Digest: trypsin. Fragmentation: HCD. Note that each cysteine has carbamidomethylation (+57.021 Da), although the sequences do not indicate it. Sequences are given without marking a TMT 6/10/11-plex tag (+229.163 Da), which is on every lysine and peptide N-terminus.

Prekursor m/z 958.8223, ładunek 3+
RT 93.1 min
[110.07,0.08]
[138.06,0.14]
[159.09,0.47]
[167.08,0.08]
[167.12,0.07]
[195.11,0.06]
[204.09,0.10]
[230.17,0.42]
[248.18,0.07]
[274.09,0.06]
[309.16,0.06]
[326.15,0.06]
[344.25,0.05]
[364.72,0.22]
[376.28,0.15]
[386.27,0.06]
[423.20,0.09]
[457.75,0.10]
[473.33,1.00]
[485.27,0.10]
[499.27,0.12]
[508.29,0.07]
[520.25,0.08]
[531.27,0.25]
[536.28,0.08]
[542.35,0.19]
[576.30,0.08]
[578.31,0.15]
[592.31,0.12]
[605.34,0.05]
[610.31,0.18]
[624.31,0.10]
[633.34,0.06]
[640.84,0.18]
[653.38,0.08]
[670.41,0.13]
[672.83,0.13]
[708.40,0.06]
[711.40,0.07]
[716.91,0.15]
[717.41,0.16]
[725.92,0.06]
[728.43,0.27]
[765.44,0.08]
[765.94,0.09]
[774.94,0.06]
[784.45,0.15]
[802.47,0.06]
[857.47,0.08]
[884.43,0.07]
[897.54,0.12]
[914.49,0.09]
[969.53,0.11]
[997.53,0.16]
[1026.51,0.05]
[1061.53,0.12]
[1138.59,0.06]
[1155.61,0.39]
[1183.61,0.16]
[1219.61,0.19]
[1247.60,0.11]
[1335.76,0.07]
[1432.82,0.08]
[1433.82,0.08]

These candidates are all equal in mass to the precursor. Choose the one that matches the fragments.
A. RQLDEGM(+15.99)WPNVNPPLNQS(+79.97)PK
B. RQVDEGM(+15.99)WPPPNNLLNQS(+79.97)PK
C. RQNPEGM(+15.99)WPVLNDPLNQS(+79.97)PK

Option B. Matches among the b and y ions: 3 for A, 13 for B and 3 for C.

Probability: 99%
Assigned peaks: 473.33: y2; 159.09: imm W; 230.17: intact tag; 728.43: b4; 531.27: b7²⁺; 364.72: b4²⁺; 1219.61: a8; 542.35: y3-H3PO4; 1183.61: b8-CH4SO; 717.41: y11-H3PO4²⁺ M+1; 997.53: b7-CH4SO; 716.91: y11-H3PO4²⁺; 784.45: y5-H3PO4; 376.28: y1; 672.83: b9²⁺; 670.41: y4-H3PO4; 1061.53: b7; 897.54: y6-H3PO4; 1247.60: b8; 457.75: b6²⁺; 624.31: b8²⁺; 765.94: y12-H3PO4²⁺ M+1; 423.20: internal PPNN; 914.49: b6; 520.25: internal PPPNN; 857.47: b5; 1432.82: y11-H3PO4; 1433.82: y11-H3PO4 M+1; 536.28: internal PPNNL; 765.44: y12-H3PO4²⁺; 1335.76: y10-H3PO4; 167.12: internal PP-CO; 711.40: b4-NH3; 326.15: internal PNN; 386.27: b1; 195.11: internal PP; 309.16: internal PPN; 633.34: internal PPPNNL